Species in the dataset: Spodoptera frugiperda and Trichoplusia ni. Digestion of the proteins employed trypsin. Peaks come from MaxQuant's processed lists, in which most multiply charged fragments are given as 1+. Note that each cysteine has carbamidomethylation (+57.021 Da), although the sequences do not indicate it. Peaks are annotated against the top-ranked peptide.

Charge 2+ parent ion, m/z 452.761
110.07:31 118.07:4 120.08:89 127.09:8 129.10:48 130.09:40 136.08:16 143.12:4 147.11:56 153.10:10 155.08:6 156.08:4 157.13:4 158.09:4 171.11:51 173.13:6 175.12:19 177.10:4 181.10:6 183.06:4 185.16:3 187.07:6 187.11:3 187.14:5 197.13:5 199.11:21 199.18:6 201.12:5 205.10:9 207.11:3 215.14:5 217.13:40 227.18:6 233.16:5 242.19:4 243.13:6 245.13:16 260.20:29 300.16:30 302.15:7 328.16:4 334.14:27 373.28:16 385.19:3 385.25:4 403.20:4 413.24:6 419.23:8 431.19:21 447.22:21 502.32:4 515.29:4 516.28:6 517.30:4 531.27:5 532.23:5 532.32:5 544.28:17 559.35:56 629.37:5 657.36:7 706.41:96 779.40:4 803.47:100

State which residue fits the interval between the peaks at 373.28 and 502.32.
Here the gap is 129.04, a match for glutamate (E) with its residue mass of 129.04.

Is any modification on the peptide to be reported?
Nope.

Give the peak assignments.
147.11	y1
260.20	y2
373.28	y3
502.32	y4
559.35	y5
706.41	y6
803.47	y7
199.11	b2
403.20	b4
129.10	y1-H2O
130.09	y1-NH3
242.19	y2-H2O
181.10	b2-H2O
328.16	b3-H2O
385.19	b4-H2O
171.11	a2
177.10	int FG-CO
187.07	int GE
199.18	int LL-CO
205.10	int FG
215.14	int EL-CO
217.13	int PF-CO
227.18	int LL
243.13	int EL
245.13	int PF
300.16	int GEL
302.15	int PFG
334.14	int FGE
413.24	int GELL
431.19	int PFGE
447.22	int FGEL
544.28	int PFGEL
657.36	int PFGELL
120.08	imm(F)

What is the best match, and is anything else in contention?
1) TPFGELLK | 0.99